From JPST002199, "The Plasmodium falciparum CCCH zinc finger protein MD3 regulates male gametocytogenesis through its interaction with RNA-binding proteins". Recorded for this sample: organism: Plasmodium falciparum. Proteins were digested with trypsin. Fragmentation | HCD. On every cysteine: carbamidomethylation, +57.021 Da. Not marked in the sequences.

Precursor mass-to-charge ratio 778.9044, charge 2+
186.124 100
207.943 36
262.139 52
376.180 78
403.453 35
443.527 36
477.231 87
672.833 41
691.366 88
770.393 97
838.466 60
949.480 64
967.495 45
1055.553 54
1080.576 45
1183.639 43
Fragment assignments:
ion	m/z
y2 +DK	262.14
y3 +N	376.18
y4 +T	477.23
y6 +TI	691.37
y9 +NHI	1055.55
b9	967.50
b10 +I	1080.58
b9-H2O	949.48
prec-NH3++	770.39
internal GK	186.12
Sequence: STGKQNHITITNDK (prob. 90%)
Monoisotopic mass: 1555.7954 Da; Precursor mass error: -0.8 ppm; Bonds covered: 6 of 13; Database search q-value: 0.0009; Neutral mass: 1555.794 Da; Order not shown by the fragments: S1-Q5, N6-I8, D13-K14